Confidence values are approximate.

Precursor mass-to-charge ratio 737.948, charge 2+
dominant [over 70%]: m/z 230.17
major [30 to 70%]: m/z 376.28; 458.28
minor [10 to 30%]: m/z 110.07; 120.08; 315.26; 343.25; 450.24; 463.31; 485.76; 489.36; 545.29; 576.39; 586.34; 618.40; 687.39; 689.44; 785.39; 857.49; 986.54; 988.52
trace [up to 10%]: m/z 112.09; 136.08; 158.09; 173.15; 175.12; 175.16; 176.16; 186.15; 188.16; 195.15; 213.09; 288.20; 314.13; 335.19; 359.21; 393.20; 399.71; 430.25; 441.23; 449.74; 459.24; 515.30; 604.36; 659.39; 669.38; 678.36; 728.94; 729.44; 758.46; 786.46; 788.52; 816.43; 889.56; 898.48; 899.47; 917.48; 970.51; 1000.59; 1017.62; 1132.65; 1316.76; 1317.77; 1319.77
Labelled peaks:
230.17 whole tag
458.28 b2
376.28 y1
586.34 b3
687.39 b4
489.36 y2
343.25 b1
689.44 y4
315.26 a1
986.54 b7
857.49 b6
618.40 y3
786.46 b5
669.38 b4-18
1017.62 y7
1132.65 y8
889.56 y6
659.39 a4
1000.59 y7-17
729.44 parent-17(2+)
758.46 a5
728.94 parent-18(2+)
Possible identities:
#1 [TMT6plex]-LDQTVAELK[TMT6plex]	confident
PTMs: a TMT 6/10/11-plex tag on the N-terminus and a TMT 6/10/11-plex tag on K9; Chemical formula: C60[13C]8H117N13[15N]2O20; Calculated mass: 1473.8808 Da; Backbone bonds with an ion: 8 of 8; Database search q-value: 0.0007; Species: Mus musculus; Measured neutral mass: 1473.881 Da

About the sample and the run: Origin (species): Mus musculus. The sample: strain: C57BL/6 background; material: tibialis anterior muscle; health: mixed: healthy and Duchenne muscular dystrophy models; time: 80 weeks of age; multiplexed genotypes: wild type, mdx, mdx52 (3 mice each); fraction: IEF fraction 35. Peptides were produced with trypsin as the protease. Fragmentation by HCD; spectra measured on Q Exactive.